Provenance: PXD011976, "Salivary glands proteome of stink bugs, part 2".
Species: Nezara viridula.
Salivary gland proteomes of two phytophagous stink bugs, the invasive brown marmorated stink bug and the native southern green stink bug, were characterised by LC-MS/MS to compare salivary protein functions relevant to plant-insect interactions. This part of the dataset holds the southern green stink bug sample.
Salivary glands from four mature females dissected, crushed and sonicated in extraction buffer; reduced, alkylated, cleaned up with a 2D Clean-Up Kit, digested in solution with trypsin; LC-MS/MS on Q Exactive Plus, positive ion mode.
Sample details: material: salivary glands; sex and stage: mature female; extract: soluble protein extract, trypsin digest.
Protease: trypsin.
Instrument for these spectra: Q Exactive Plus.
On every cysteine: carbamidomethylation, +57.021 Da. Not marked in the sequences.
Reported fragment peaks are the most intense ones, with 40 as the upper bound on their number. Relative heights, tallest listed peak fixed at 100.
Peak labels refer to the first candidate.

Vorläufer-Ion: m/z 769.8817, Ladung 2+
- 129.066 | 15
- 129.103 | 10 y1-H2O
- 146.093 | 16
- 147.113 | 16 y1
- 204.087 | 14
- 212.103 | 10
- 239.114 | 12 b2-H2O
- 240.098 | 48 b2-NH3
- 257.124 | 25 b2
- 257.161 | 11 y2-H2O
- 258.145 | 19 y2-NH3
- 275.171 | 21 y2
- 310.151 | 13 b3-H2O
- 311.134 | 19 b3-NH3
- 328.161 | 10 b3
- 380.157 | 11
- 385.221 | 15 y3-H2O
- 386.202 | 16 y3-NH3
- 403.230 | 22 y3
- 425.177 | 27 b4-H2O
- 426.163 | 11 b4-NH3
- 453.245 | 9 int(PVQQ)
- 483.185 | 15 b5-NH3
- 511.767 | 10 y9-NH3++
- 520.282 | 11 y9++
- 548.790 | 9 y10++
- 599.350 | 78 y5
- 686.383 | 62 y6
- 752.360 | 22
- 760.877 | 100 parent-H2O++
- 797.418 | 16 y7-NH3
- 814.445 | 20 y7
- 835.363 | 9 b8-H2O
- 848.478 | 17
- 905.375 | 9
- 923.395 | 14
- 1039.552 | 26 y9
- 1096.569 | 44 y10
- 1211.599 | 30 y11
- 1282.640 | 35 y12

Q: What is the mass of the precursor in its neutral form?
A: 1537.749 Da, from (m/z − 1.00728) × 2.

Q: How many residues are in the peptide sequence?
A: Number of residues: 14.

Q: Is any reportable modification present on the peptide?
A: Yes, it has deamidation on N4.

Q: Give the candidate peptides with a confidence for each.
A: QQAN[Deamidated]GPQQSPVQQK
Estimated probability: 99%

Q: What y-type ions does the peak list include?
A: y1, y2, y3, y5, y6, y7, y9, y10, y11 and y12.

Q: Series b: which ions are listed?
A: b2 and b3.

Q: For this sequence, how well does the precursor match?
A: Using the theoretical m/z of 769.8815, one obtains an error of +0.2 ppm.